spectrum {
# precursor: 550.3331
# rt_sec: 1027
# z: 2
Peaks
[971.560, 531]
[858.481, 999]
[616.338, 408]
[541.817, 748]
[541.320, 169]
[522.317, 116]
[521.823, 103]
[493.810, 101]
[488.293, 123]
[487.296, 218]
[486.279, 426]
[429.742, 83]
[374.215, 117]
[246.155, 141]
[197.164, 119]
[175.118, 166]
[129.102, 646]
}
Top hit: KIK(gg)ELQAR
Estimated confidence: tentative
Runners-up: KLK(gg)ELQAR, tentative
Leucine and isoleucine cannot be told apart here.
Fragment assignments (best match):
ion	m/z
y_1	175.12
y_2	246.16
y_3	374.22
y_6 2+	429.74
y_7 2+	486.28
y_4	487.30
precursor-H2O 2+	541.32
precursor-NH3 2+	541.82
y_5	616.34
y_6	858.48
y_7	971.56

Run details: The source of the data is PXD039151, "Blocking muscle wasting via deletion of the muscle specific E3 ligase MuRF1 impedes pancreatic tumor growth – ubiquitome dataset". Sample: Mus musculus. The sample: material: tibialis anterior muscle (pooled); extract: diGly (K-ε-GG) ubiquitin remnant peptide enrichment. The enzyme used for digestion was trypsin. Note that the data were acquired on Orbitrap Fusion Lumos with HCD fragmentation.